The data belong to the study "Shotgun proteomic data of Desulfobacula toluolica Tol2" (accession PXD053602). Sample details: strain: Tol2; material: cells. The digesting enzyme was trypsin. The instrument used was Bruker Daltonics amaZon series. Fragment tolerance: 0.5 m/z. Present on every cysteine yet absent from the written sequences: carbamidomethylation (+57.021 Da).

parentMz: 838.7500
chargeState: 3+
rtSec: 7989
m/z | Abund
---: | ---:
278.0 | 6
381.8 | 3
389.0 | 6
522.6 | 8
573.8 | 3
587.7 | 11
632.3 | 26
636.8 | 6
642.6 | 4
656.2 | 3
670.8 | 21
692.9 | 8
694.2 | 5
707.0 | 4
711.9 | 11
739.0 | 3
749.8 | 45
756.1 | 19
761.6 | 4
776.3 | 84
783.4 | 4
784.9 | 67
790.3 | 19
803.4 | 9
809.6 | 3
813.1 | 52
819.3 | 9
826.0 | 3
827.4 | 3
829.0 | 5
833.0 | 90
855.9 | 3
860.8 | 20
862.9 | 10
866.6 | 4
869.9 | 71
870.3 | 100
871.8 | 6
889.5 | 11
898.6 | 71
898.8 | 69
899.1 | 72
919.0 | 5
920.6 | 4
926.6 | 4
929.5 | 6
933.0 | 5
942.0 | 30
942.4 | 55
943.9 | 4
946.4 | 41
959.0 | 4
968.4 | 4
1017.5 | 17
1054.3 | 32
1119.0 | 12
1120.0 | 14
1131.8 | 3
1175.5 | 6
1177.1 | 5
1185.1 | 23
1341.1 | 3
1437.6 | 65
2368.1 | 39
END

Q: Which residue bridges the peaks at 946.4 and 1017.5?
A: Peak-to-peak difference 71.1; matches alanine (A), residue mass 71.0.

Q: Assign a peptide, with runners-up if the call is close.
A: HRDGNPIPGVMPILAGLGSPQEMK
Probability correct: 0.99

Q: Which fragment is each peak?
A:
587.7	b11++
632.3	y5
636.8	b12++
670.8	y13++
692.9	b13++
749.8	b14++
776.3	y7
784.9	b15++
790.3	b7
813.1	b16++
833.0	precursor-H2O+++
860.8	b17-H2O++
862.9	y17++
870.3	b17++
889.5	y8
898.6	b18++
929.5	y9-NH3
933.0	b19-H2O++
942.4	b19++
946.4	y9
959.0	y19-H2O++
968.4	y19++
1017.5	y10
1054.3	b21++
1119.0	b22++
1175.5	b23-H2O++
1185.1	b23++
2368.1	b23

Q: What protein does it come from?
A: BamB1: aldehyde:ferredoxin oxidoreductase (bamB1, K0N372), residues 230 to 253.

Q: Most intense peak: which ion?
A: m/z 870.3 is due to b17++, that is, the first 17 residues (HRDGNPIPGVMPILAGL), charge 2+.

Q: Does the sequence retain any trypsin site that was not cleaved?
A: 1, after R2.

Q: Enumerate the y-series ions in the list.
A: y5, y7, y8, y9, y10, y13, y17 and y19.